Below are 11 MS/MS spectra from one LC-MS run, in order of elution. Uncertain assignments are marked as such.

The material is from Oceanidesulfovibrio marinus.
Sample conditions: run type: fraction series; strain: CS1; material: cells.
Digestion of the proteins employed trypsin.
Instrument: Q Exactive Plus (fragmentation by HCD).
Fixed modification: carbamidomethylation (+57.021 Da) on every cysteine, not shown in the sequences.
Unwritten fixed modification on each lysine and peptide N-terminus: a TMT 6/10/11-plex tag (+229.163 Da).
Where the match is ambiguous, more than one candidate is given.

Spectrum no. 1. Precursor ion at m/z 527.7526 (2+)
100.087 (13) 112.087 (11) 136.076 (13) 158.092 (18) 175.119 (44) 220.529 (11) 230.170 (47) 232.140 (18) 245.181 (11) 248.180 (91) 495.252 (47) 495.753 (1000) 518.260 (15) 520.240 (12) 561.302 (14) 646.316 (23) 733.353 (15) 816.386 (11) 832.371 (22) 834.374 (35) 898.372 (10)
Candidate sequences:
#1 GCAQSM[+15.9949]R (highly likely, 90%)
Precursor mass error: +0.8 ppm | Bond coverage: 4 of 6 | Order not shown by the fragments: G1-A3
Interpreted peaks:
100.087 (13)(?) 112.087 (11)(immonium R-NH3) 136.076 (13)(?) 158.092 (18)(y(1)-NH3) 175.119 (44)(y(1)) 220.529 (11)(?) 230.170 (47)(cleaved tag) 232.140 (18)(?) 245.181 (11)(?) 248.180 (91)(?) 495.252 (47)(?) 495.753 (1000)(prec-CH4SO²⁺) 518.260 (15)(b(3)) 520.240 (12)(?) 561.302 (14)(?) 646.316 (23)(b(4)) 733.353 (15)(b(5)) 816.386 (11)(b(6)-CH4SO) 832.371 (22)(?) 834.374 (35)(?) 898.372 (10)(?)

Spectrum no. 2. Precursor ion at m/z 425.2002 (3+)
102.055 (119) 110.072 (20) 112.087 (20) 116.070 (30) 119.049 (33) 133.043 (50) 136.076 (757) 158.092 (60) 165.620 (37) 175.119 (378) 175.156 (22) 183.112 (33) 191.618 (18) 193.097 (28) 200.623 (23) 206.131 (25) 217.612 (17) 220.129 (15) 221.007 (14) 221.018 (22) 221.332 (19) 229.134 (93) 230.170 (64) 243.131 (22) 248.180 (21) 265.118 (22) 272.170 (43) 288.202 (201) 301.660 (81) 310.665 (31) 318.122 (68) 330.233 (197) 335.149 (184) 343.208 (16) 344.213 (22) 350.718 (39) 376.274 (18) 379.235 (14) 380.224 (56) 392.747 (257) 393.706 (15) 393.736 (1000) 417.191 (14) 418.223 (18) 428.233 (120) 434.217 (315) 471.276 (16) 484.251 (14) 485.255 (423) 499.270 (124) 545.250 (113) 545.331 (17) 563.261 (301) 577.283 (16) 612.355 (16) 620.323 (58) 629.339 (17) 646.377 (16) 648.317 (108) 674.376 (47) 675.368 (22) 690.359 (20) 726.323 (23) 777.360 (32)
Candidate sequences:
#1 M[+15.9949]NGYEVCR (more likely than not, 75%)
#2 something unlisted (less likely, 25%)
Interpreted peaks:
102.055 (119)(immonium E) 110.072 (20)(?) 112.087 (20)(immonium R-NH3) 116.070 (30)(?) 119.049 (33)(?) 133.043 (50)(immonium C(cam)) 136.076 (757)(immonium Y) 158.092 (60)(y(1)-NH3) 165.620 (37)(?) 175.119 (378)(y(1)) 175.156 (22)(?) 183.112 (33)(?) 191.618 (18)(?) 193.097 (28)(?) 200.623 (23)(?) 206.131 (25)(?) 217.612 (17)(y(3)²⁺) 220.129 (15)(?) 221.007 (14)(?) 221.018 (22)(?) 221.332 (19)(?) 229.134 (93)(?) 230.170 (64)(cleaved tag) 243.131 (22)(?) 248.180 (21)(?) 265.118 (22)(?) 272.170 (43)(?) 288.202 (201)(?) 301.660 (81)(?) 310.665 (31)(?) 318.122 (68)(y(2)-NH3) 330.233 (197)(?) 335.149 (184)(y(2)) 343.208 (16)(?) 344.213 (22)(?) 350.718 (39)(?) 376.274 (18)(?) 379.235 (14)(?) 380.224 (56)(?) 392.747 (257)(?) 393.706 (15)(?) 393.736 (1000)(?) 417.191 (14)(y(3)-NH3) 418.223 (18)(?) 428.233 (120)(?) 434.217 (315)(y(3)) 471.276 (16)(?) 484.251 (14)(?) 485.255 (423)(?) 499.270 (124)(?) 545.250 (113)(y(4)-H2O) 545.331 (17)(?) 563.261 (301)(y(4)) 577.283 (16)(?) 612.355 (16)(?) 620.323 (58)(?) 629.339 (17)(?) 646.377 (16)(?) 648.317 (108)(?) 674.376 (47)(?) 675.368 (22)(?) 690.359 (20)(?) 726.323 (23)(y(5)) 777.360 (32)(?)

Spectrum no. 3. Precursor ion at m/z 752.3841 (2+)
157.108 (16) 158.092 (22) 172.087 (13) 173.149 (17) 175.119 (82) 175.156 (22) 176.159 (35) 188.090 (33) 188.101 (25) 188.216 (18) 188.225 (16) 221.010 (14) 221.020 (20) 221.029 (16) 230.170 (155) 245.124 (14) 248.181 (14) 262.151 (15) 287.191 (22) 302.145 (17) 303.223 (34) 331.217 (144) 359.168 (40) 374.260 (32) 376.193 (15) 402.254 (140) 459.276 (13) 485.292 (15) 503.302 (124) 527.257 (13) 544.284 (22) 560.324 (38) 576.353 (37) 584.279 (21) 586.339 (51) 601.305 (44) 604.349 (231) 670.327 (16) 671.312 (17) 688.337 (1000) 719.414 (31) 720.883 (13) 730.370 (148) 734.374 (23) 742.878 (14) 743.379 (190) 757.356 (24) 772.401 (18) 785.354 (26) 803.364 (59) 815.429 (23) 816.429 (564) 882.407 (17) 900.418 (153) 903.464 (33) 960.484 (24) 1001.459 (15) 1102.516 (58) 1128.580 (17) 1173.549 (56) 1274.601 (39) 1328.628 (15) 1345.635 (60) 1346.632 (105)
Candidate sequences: not identified

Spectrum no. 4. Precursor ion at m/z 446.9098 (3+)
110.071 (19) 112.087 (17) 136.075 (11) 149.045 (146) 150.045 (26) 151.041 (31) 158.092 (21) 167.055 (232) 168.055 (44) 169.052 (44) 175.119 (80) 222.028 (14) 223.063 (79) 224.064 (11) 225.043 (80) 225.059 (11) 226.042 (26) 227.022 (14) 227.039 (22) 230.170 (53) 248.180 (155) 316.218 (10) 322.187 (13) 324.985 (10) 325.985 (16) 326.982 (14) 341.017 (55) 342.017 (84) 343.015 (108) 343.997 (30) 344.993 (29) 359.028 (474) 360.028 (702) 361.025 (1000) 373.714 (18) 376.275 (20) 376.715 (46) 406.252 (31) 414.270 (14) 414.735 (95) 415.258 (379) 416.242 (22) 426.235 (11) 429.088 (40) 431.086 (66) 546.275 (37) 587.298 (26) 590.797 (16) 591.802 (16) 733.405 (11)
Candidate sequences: no confident match

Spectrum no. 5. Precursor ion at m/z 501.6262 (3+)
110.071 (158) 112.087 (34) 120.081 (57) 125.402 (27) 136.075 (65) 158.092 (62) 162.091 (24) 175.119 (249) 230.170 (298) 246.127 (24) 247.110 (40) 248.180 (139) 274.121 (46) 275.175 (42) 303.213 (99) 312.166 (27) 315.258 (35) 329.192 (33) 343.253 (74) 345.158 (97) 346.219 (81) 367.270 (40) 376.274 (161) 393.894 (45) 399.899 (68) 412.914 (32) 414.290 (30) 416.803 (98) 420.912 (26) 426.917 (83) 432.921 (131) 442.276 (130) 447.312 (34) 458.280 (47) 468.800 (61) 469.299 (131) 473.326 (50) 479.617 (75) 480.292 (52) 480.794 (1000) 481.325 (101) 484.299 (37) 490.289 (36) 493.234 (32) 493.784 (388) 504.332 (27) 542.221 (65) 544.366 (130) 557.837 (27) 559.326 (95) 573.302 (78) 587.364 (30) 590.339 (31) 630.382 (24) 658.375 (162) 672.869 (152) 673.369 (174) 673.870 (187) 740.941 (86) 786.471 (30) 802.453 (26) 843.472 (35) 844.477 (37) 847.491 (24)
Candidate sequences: none found

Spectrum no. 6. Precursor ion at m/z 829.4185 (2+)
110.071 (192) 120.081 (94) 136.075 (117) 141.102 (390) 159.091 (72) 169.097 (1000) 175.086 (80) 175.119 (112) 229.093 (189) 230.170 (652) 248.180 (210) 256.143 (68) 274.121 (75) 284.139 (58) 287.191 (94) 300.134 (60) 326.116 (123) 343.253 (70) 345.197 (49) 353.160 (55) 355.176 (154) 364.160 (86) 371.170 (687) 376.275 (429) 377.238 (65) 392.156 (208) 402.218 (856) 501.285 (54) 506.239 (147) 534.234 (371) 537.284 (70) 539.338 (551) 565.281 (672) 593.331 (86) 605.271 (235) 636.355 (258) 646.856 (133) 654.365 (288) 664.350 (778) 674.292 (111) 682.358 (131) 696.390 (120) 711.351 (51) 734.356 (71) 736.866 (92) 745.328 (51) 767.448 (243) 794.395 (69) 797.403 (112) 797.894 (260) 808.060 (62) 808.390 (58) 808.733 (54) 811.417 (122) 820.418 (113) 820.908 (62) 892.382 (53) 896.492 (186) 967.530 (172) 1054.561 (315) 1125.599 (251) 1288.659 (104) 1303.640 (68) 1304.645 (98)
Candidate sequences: no confident match

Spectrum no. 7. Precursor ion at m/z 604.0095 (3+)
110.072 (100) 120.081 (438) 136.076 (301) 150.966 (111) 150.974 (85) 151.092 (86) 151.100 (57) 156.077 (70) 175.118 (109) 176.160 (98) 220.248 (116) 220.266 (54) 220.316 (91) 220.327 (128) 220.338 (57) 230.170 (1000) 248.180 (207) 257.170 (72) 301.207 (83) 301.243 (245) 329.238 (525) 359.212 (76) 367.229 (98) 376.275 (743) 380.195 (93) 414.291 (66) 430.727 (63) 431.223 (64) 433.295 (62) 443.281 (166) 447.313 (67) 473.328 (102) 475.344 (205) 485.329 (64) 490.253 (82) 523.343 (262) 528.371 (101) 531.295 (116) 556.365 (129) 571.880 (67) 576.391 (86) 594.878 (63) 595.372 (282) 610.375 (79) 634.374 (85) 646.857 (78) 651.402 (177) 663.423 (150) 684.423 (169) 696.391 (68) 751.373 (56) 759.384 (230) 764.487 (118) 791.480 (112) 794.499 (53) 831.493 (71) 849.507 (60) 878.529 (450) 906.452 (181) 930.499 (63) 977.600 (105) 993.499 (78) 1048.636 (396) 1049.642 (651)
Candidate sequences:
#1 DSVGNGFLGASTVK (almost certain, 99%)
Precursor mass error: +1.6 ppm | Bond coverage: 8 of 13 | Order not shown by the fragments: D1-V3, G4-G6, G9-A10
Interpreted peaks:
110.072 (100)(?) 120.081 (438)(immonium F) 136.076 (301)(?) 150.966 (111)(?) 150.974 (85)(?) 151.092 (86)(?) 151.100 (57)(?) 156.077 (70)(?) 175.118 (109)(?) 176.160 (98)(?) 220.248 (116)(?) 220.266 (54)(?) 220.316 (91)(?) 220.327 (128)(?) 220.338 (57)(?) 230.170 (1000)(cleaved tag) 248.180 (207)(?) 257.170 (72)(?) 301.207 (83)(?) 301.243 (245)(?) 329.238 (525)(?) 359.212 (76)(?) 367.229 (98)(?) 376.275 (743)(y(1)) 380.195 (93)(?) 414.291 (66)(?) 430.727 (63)(?) 431.223 (64)(?) 433.295 (62)(?) 443.281 (166)(?) 447.313 (67)(?) 473.328 (102)(?) 475.344 (205)(y(2)) 485.329 (64)(?) 490.253 (82)(?) 523.343 (262)(?) 528.371 (101)(?) 531.295 (116)(b(3)) 556.365 (129)(?) 571.880 (67)(?) 576.391 (86)(y(3)) 594.878 (63)(?) 595.372 (282)(?) 610.375 (79)(?) 634.374 (85)(?) 646.857 (78)(?) 651.402 (177)(?) 663.423 (150)(y(4)) 684.423 (169)(?) 696.391 (68)(?) 751.373 (56)(?) 759.384 (230)(b(6)) 764.487 (118)(?) 791.480 (112)(y(6)) 794.499 (53)(?) 831.493 (71)(?) 849.507 (60)(?) 878.529 (450)(?) 906.452 (181)(b(7)) 930.499 (63)(?) 977.600 (105)(?) 993.499 (78)(?) 1048.636 (396)(?) 1049.642 (651)(?)

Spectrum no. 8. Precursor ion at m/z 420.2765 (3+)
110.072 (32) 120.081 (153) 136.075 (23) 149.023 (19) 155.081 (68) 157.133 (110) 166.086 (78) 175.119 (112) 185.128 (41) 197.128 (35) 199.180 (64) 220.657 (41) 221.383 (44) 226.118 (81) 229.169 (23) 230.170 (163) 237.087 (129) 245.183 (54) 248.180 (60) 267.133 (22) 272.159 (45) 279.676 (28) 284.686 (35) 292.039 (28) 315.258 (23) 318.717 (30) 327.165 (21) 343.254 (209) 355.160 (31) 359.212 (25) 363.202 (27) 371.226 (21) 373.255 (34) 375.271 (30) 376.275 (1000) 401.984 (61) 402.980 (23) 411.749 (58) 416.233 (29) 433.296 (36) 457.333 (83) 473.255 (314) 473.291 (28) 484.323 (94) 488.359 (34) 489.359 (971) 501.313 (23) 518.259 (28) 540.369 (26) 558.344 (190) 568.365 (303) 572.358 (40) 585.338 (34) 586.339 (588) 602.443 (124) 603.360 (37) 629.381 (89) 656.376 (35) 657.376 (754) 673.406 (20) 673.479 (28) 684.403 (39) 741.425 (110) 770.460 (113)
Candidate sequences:
#1 EGGIAILK (highly likely, 95%)
Precursor mass error: +1.2 ppm | Bond coverage: 7 of 7 | Order not shown by the fragments: none
Interpreted peaks:
110.072 (32)(?) 120.081 (153)(?) 136.075 (23)(?) 149.023 (19)(?) 155.081 (68)(?) 157.133 (110)(internal IA-CO) 166.086 (78)(?) 175.119 (112)(?) 185.128 (41)(internal IA) 197.128 (35)(?) 199.180 (64)(?) 220.657 (41)(?) 221.383 (44)(?) 226.118 (81)(?) 229.169 (23)(?) 230.170 (163)(cleaved tag) 237.087 (129)(?) 245.183 (54)(y(2)²⁺) 248.180 (60)(?) 267.133 (22)(?) 272.159 (45)(?) 279.676 (28)(?) 284.686 (35)(?) 292.039 (28)(?) 315.258 (23)(?) 318.717 (30)(?) 327.165 (21)(?) 343.254 (209)(?) 355.160 (31)(?) 359.212 (25)(b(1)) 363.202 (27)(?) 371.226 (21)(?) 373.255 (34)(?) 375.271 (30)(?) 376.275 (1000)(y(1)) 401.984 (61)(?) 402.980 (23)(?) 411.749 (58)(?) 416.233 (29)(b(2)) 433.296 (36)(?) 457.333 (83)(?) 473.255 (314)(b(3)) 473.291 (28)(?) 484.323 (94)(?) 488.359 (34)(?) 489.359 (971)(y(2)) 501.313 (23)(?) 518.259 (28)(?) 540.369 (26)(?) 558.344 (190)(a(4)) 568.365 (303)(?) 572.358 (40)(?) 585.338 (34)(?) 586.339 (588)(b(4)) 602.443 (124)(y(3)) 603.360 (37)(?) 629.381 (89)(a(5)) 656.376 (35)(?) 657.376 (754)(b(5)) 673.406 (20)(?) 673.479 (28)(y(4)) 684.403 (39)(?) 741.425 (110)(?) 770.460 (113)(b(6))

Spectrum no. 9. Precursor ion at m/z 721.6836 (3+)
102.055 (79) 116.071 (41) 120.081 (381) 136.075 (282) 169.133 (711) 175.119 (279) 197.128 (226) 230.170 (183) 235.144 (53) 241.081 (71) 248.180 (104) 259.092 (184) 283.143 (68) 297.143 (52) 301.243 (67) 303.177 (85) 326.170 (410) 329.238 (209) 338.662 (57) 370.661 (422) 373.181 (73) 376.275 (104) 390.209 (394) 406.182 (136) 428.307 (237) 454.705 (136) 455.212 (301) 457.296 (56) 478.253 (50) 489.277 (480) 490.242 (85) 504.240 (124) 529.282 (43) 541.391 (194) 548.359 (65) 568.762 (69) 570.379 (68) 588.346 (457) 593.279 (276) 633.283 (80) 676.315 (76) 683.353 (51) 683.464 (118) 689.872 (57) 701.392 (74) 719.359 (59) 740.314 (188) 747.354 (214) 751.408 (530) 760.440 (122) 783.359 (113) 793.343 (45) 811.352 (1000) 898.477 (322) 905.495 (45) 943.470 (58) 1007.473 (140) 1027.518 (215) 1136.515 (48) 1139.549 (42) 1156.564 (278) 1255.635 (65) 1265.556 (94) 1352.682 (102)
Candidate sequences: no reliable match
Part of the spectrum fits: GGIIIPDTAK (2+, m/z 721.96): y(1) 376.275, b(3) 457.296, y(3) 548.359, b(4) 570.379, b(5) 683.464, y(5) 760.440

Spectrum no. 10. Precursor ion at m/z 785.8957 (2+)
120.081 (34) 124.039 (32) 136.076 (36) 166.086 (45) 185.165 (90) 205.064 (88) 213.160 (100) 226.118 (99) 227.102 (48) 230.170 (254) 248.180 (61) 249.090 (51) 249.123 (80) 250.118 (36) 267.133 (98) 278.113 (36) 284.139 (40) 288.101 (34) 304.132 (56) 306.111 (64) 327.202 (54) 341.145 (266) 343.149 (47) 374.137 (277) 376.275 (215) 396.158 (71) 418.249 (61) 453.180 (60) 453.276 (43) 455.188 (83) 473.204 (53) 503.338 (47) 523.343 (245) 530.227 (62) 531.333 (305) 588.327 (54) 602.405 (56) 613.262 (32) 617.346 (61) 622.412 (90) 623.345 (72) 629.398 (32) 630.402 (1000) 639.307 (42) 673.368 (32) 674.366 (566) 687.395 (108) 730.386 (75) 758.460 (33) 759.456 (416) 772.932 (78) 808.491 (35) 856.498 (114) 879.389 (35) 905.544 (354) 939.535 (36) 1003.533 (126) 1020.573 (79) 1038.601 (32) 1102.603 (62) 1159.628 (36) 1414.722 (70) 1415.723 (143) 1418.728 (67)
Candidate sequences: unknown

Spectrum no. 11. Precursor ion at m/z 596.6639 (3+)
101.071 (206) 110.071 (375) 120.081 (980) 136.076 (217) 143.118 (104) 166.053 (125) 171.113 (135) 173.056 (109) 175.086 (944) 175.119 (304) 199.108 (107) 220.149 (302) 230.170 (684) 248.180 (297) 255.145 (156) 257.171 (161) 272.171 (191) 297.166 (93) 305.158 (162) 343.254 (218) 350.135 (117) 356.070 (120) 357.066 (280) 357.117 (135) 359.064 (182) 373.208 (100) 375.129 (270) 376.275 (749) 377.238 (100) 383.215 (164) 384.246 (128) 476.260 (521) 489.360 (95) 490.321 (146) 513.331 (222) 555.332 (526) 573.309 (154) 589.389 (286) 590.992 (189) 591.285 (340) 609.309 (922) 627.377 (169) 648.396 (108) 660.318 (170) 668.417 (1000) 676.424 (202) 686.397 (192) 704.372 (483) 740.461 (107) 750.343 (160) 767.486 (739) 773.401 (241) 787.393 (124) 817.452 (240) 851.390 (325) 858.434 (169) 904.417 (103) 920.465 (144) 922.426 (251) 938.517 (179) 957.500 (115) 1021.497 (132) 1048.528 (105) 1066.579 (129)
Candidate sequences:
#1 FLVSFDQIPEHAR (more likely than not, 80%)
#2 something unlisted (less likely, 20%)
Interpreted peaks:
101.071 (206)(immonium Q) 110.071 (375)(immonium H) 120.081 (980)(immonium F) 136.076 (217)(?) 143.118 (104)(?) 166.053 (125)(?) 171.113 (135)(?) 173.056 (109)(?) 175.086 (944)(?) 175.119 (304)(y(1)) 199.108 (107)(?) 220.149 (302)(?) 230.170 (684)(cleaved tag) 248.180 (297)(?) 255.145 (156)(?) 257.171 (161)(?) 272.171 (191)(?) 297.166 (93)(?) 305.158 (162)(y(5)²⁺) 343.254 (218)(?) 350.135 (117)(internal SFD) 356.070 (120)(?) 357.066 (280)(?) 357.117 (135)(?) 359.064 (182)(?) 373.208 (100)(?) 375.129 (270)(?) 376.275 (749)(?) 377.238 (100)(b(1)) 383.215 (164)(y(3)) 384.246 (128)(?) 476.260 (521)(?) 489.360 (95)(?) 490.321 (146)(b(2)) 513.331 (222)(?) 555.332 (526)(?) 573.309 (154)(?) 589.389 (286)(b(3)) 590.992 (189)(?) 591.285 (340)(y(10)-H2O²⁺) 609.309 (922)(y(5)) 627.377 (169)(?) 648.396 (108)(?) 660.318 (170)(?) 668.417 (1000)(?) 676.424 (202)(b(4)) 686.397 (192)(?) 704.372 (483)(?) 740.461 (107)(?) 750.343 (160)(?) 767.486 (739)(?) 773.401 (241)(?) 787.393 (124)(?) 817.452 (240)(?) 851.390 (325)(?) 858.434 (169)(?) 904.417 (103)(?) 920.465 (144)(?) 922.426 (251)(?) 938.517 (179)(b(6)) 957.500 (115)(?) 1021.497 (132)(?) 1048.528 (105)(?) 1066.579 (129)(b(7))